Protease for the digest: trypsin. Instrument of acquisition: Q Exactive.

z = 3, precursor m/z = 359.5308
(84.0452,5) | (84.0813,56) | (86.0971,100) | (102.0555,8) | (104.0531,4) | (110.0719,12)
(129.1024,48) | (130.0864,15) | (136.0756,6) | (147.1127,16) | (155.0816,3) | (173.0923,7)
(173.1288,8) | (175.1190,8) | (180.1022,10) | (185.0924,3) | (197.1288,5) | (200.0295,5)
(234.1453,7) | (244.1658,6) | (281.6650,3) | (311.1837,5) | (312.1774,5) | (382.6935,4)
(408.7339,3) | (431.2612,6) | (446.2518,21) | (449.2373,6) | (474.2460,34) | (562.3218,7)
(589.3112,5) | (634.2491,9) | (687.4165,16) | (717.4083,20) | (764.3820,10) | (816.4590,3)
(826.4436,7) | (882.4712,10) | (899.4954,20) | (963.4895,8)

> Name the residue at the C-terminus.
Lysine (K)

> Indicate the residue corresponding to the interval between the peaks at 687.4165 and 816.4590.
The peaks are 129.0425 apart, matching glutamate (E) with residue mass 129.0426.

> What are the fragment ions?
ion	m/z
y1 +K	147.11
y2 +S	234.15
y6	687.42
y7 +E	816.46
y7++	408.73
y8 +M(ox)	963.49
y1-H2O	129.10
y1-NH3	130.09
y8-CH4SO	899.50
b2-CH4SO	197.13
Imm-E-H2O	84.05
Imm-K-NH3	84.08
Imm-L/I	86.10
Imm-E	102.06
Imm-M	104.05

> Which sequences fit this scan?
IM(ox)ESRPLSK
Estimated confidence: 0.99

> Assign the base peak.
m/z 86.0971 = Imm-L/I; the immonium ion of leucine or isoleucine.

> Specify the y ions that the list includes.
y1, y2, y6, y7 and y8.

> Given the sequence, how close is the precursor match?
The theoretical m/z is 359.5305, which gives an error of +0.9 ppm.

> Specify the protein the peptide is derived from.
Small ribosomal subunit protein uS17 (rpsQ, A0A0B7H043, Treponema phagedenis), residues 68 to 76.